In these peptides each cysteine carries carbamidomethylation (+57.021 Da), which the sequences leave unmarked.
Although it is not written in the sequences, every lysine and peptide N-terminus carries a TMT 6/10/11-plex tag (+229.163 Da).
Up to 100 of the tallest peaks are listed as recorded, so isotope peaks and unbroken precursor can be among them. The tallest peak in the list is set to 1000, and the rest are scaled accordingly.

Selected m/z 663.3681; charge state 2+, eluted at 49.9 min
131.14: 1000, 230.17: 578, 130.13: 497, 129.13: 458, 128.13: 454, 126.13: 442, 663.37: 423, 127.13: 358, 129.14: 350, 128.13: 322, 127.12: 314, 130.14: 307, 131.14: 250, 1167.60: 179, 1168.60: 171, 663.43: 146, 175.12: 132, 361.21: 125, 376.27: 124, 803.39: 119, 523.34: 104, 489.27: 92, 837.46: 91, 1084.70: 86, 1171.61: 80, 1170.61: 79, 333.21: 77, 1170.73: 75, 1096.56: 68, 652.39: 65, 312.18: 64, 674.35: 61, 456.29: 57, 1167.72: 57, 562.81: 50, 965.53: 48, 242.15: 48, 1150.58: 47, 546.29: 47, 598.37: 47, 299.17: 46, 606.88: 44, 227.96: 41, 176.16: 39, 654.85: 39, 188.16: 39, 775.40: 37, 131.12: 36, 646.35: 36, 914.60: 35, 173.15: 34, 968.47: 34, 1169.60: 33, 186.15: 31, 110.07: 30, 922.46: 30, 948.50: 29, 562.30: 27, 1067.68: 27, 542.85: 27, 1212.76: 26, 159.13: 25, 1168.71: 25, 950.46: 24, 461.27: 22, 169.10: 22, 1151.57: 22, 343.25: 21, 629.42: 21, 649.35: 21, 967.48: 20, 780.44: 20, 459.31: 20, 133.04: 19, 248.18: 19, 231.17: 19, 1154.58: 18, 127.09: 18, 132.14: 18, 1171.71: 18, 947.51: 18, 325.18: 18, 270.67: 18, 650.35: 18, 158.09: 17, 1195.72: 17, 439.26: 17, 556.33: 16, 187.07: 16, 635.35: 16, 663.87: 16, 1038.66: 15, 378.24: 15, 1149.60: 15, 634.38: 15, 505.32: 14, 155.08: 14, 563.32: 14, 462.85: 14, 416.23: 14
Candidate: MQGQEFK (secure, 99%)
Mods: only the fixed ones
Chemical formula: C53[13C]8H98N12[15N]2O16S
Intensity explained: 74%
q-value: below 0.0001
Protein: Splicing factor SRp54 (Srp54, O61646)
Position in protein: 220-226
Species: Drosophila melanogaster
Stretches of unproven order: none
Peak identities:
126.13 reporter ion
127.12 reporter ion
127.13 reporter ion
128.13 reporter ion
128.13 reporter ion
129.13 reporter ion
129.14 reporter ion
130.13 reporter ion
130.14 reporter ion
131.14 reporter ion
131.14 reporter ion
132.14 reporter ion 13C
230.17 tag ion
231.17 tag ion 13C
333.21 a1
361.21 b1
376.27 y1
461.27 a2
489.27 b2
523.34 y2
546.29 b3
634.38 y3-H2O
646.35 a4
652.39 y3
654.85 p-NH3^2
663.37 p^2
663.87 p^2 13C
674.35 b4
775.40 a5
780.44 y4
803.39 b5
837.46 y5
922.46 a6
947.51 y6-H2O
948.50 y6-NH3
950.46 b6
965.53 y6

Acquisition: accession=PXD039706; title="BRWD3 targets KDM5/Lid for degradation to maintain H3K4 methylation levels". Sample species: Drosophila melanogaster. Sample conditions: material: embryos; time: 18-24 h after egg laying; extract: anti-HA immunoprecipitation; mixed conditions: BRWD3-HA IP and Oregon-R control IP, 3 replicates each. The proteins were cleaved with trypsin. Precursors were fragmented using HCD; instrument: Orbitrap Fusion.